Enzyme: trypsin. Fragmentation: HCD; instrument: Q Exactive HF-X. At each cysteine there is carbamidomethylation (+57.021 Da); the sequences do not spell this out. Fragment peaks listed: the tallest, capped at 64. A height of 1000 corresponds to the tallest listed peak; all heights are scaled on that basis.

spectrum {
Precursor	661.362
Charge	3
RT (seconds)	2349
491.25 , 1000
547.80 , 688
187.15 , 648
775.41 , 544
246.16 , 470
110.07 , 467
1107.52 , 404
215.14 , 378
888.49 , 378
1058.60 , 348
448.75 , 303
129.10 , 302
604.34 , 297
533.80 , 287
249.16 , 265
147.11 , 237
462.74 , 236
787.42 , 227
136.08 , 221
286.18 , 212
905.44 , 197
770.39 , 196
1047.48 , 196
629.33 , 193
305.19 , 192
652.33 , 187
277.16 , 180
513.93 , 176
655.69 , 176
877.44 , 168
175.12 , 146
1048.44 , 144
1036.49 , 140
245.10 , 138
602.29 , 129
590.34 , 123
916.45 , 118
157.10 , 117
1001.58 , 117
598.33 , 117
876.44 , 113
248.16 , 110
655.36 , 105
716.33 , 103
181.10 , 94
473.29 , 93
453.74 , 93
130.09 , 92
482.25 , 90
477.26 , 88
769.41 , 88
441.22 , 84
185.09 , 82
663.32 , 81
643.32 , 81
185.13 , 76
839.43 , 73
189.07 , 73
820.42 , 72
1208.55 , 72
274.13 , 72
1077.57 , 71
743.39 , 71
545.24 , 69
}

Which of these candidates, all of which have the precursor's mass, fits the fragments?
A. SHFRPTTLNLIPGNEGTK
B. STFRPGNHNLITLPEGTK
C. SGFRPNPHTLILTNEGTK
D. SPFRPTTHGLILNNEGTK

D fits best.

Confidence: near certain
Labelled peaks: 147.11 y1; 248.16 y2; 305.19 y3; 775.41 y7; 888.49 y8; 1001.58 y9; 1058.60 y10; 598.33 y11^2; 185.09 b2; 787.42 b7; 462.74 b8^2; 491.25 b9^2; 547.80 b10^2; 604.34 b11^2; 129.10 y1-H2O; 130.09 y1-NH3; 769.41 b7-H2O; 770.39 b7-NH3; 453.74 b8-H2O^2; 482.25 b9-H2O^2; 1077.57 b10-NH3; 157.10 a2; 655.36 precursor-H2O^3; 655.69 precursor-NH3^3; 110.07 Imm-H
Probable second peptide in the scan: TIAMESTDGLQR, 2+, precursor 661.33. Ions: 175.12 y1; 215.14 b2; 286.18 b3; 473.29 y4; 905.44 y8; 1036.49 y9; 1107.52 y10